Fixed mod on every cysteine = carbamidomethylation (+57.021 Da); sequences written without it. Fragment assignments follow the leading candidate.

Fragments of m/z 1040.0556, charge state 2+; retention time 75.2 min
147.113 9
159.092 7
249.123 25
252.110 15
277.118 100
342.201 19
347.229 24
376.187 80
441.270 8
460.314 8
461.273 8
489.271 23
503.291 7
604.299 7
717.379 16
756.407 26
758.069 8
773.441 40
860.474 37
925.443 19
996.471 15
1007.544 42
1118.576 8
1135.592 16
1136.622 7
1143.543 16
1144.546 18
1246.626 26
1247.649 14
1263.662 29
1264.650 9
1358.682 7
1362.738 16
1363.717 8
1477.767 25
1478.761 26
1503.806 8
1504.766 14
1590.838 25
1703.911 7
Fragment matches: 147.11 (y1), 347.23 (y3), 460.31 (y4), 773.44 (y7), 860.47 (y8), 1007.54 (y9), 1135.59 (y10), 1263.66 (y11), 1362.74 (y12), 1477.77 (y13), 1590.84 (y14), 1703.91 (y15), 277.12 (b2), 376.19 (b3), 489.27 (b4), 717.38 (b6), 756.41 (y7-NH3), 1118.58 (y10-NH3), 1246.63 (y11-NH3), 249.12 (a2), 461.27 (a4), 342.20 (internal EVI), 441.27 (internal VILD), 1478.76 (y13 13C)
Interpretation: FEVILDVQQFSPSEITVK, probability 0.99
Elemental formula: C96H151N21O30 | Calculated monoisotopic mass: 2078.0936 Da | Explained intensity: 78% | Bond coverage: 13 of 17 | Protein: Protein lethal(2)essential for life (l(2)efl, P82147) | Protein positions: 79-96 | Taxon: Drosophila melanogaster | Observed mass: 2078.097 Da | Order taken from the database: F1-E2, P12-E14, T16-V17

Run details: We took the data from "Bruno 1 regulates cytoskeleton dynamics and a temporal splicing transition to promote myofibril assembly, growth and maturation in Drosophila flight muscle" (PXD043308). Taxon: Drosophila melanogaster. Experimental condition: material: flight muscle. Digestion enzyme: trypsin. How were the spectra acquired? On Q Exactive HF, using HCD.